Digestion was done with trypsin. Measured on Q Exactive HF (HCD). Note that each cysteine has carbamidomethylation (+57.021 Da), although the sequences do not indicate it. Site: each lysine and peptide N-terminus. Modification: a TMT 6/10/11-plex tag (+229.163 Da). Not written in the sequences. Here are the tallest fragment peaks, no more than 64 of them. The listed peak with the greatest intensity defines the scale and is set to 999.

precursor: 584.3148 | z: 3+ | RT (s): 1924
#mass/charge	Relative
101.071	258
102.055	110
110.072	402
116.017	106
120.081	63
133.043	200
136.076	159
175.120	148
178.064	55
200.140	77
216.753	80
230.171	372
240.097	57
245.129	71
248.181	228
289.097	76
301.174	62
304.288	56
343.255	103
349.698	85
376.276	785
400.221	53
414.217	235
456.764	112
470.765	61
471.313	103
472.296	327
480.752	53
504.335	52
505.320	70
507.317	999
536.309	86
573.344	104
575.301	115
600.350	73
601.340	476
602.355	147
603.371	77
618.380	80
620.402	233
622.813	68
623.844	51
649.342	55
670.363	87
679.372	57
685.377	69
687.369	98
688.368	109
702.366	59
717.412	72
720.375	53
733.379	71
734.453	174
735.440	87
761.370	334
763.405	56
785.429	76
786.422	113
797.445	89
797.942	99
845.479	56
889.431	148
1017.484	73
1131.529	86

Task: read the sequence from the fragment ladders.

Precursor record: m/z 584.3148 | charge 3+ | neutral mass 1749.923 Da.

y series, read from the C-terminus, beginning at water plus a proton (19.018):
y1 376.276: +357.258 = K(+229.16)
y2 507.317: +131.041 = M
y3 620.402: +113.085 = L/I
y4 734.453: +114.051 = N
The whole peptide (MH+) lies 1016.48 above the last y ion, matching a gap of unknown composition

Stepping through the b ions from the N-terminus, beginning from a proton (1.007):
b1 343.255: +342.248 = L/I with the terminal +229.16
b2 472.296: +129.041 = E
b3 601.340: +129.044 = E
b4 761.370: +160.030 = C(+57.02)
b5 889.431: +128.061 = Q
b6 1017.484: +128.053 = Q
b7 1131.529: +114.045 = N
(MH+ - H2O) less the final b ion: 601.39 = a gap of unknown composition

The peptide in the match is IEECQQNIMK, at 1749.916 Da by calculation. These steps cannot tell L from I.

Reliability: firm, 99%
Annotation:
376.276,y1
507.317,y2
620.402,y3
734.453,y4
343.255,b1
472.296,b2
601.340,b3
761.370,b4
889.431,b5
1017.484,b6
1131.529,b7
603.371,y3-NH3
717.412,y4-NH3
845.479,y5-NH3
573.344,a3
733.379,a4
289.097,internal-CQ
101.071,imm. Q
102.055,imm. E
133.043,imm. C(cam)
230.171,whole tag